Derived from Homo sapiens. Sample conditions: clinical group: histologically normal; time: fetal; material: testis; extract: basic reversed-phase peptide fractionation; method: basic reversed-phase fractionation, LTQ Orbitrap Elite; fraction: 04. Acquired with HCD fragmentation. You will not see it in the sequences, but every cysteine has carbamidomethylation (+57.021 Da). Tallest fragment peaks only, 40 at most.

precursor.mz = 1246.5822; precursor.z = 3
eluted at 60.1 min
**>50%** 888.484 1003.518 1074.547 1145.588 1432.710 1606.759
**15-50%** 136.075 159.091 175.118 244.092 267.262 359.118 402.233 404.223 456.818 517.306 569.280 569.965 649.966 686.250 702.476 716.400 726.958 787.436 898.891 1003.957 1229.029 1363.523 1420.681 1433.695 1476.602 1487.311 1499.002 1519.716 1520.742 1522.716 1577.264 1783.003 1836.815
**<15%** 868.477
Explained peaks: y1 175.12, y3 404.22, y4 517.31, y6 716.40, y7 787.44, y8 888.48, y9 1003.52, y10 1074.55, y11 1145.59, y13 1432.71, y15 1606.76, Imm-Y 136.08, Imm-W 159.09
Best hit: GHNQLAYDGKDYIALN(+0.98)EDLSSWTAADTAAQITQR (speculative, 30%) or GHN(+0.98)QLAYDGKDYIALNEDLSSWTAADTAAQITQR (speculative, 30%) or GHNQ(+0.98)LAYDGKDYIALNEDLSSWTAADTAAQITQR (speculative, 20%) or GHNQLAYDGKDYIALNEDLSSWTAADTAAQITQR as its M+1 isotope (speculative, 10%)
Measured neutral mass: 3736.725 Da